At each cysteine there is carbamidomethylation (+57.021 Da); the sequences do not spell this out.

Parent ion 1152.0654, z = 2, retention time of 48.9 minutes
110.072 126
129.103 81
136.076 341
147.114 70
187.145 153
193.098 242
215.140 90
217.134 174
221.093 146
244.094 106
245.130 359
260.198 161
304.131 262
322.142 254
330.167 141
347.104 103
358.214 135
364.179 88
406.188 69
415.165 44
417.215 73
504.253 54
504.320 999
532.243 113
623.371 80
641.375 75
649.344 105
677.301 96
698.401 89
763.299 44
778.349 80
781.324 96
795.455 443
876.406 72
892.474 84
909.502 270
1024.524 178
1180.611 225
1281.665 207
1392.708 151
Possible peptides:
1. YTLDQCIQTGVDNPGHPFIK: high, 99%
PTMs: only the fixed ones; Theoretical neutral mass: 2302.1052 Da; Error: +4.8 ppm; Cleavages seen: 11 of 19; From protein: Creatine kinase S-type, mitochondrial (CKMT2, P17540); Location: 85-104; Measured neutral mass: 2302.116 Da; Residues whose order the peaks leave open: Y1-C6, I7-Q8, G10-V11, P17-F18
Fragment assignments: 110.072 [imm(H)], 129.103 [y1-H2O], 136.076 [imm(Y)], 147.114 [y1], 187.145 [internal TL-CO], 215.140 [internal TL], 217.134 [internal PF-CO], 244.094 [internal DQ], 245.130 [internal PF], 260.198 [y2], 330.167 [internal TLD], 358.214 [internal PFI], 406.188 [internal NPGH], 504.320 [y4], 641.375 [y5], 649.344 [internal PGHPFI], 698.401 [y6], 781.324 [b6], 795.455 [y7], 892.474 [y8-NH3], 909.502 [y8], 1024.524 [y9], 1180.611 [y11], 1281.665 [y12], 1392.708 [y13-NH3]

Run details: Species of origin: Homo sapiens. The peptide ions were fragmented by HCD.